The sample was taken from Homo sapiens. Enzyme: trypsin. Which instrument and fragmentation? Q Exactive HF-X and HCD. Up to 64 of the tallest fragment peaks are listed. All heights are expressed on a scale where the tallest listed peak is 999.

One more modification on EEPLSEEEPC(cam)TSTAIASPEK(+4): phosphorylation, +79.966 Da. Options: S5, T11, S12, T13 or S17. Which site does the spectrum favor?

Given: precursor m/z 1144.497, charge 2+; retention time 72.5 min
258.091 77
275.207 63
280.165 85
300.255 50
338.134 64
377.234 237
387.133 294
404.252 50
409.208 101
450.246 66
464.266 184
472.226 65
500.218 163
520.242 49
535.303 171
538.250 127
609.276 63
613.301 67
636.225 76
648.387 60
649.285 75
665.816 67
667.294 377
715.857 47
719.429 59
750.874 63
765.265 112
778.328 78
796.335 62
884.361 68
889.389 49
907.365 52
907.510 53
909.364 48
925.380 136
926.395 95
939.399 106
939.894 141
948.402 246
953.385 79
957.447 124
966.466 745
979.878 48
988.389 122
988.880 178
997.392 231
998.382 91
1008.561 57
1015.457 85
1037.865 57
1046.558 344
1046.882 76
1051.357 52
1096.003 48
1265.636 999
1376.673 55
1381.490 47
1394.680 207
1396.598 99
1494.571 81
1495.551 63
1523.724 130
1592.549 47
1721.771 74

The modification is located at S5, i.e. EEPLS(ph)EEEPC(cam)TSTAIASPEK(+4). Evidence: y12 at 1265.636, y13 at 1394.680 and y14 at 1523.724. Fits S5. Does not fit T11. On the basis of y12 at 1265.636, y13 at 1394.680 and y14 at 1523.724, the site that fits is S5, not S12. y12 at 1265.636, y13 at 1394.680 and y14 at 1523.724 can be explained by S5 but not by T13.

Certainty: high, 99%
Labelled peaks: 377.234 (y3); 464.266 (y4); 535.303 (y5); 648.387 (y6); 719.429 (y7); 907.510 (y9); 1008.561 (y10); 1265.636 (y12); 1394.680 (y13); 1523.724 (y14); 1015.457 (y18 2+); 636.225 (b5); 765.265 (b6); 1381.490 (b11); 1376.673 (y13-H2O); 966.466 (y18-H3PO4 2+); 338.134 (b3-H2O); 538.250 (b5-H3PO4); 667.294 (b6-H3PO4); 796.335 (b7-H3PO4); 925.380 (b8-H3PO4); 258.091 (int(PC(cam))); 387.133 (int(EPC(cam)))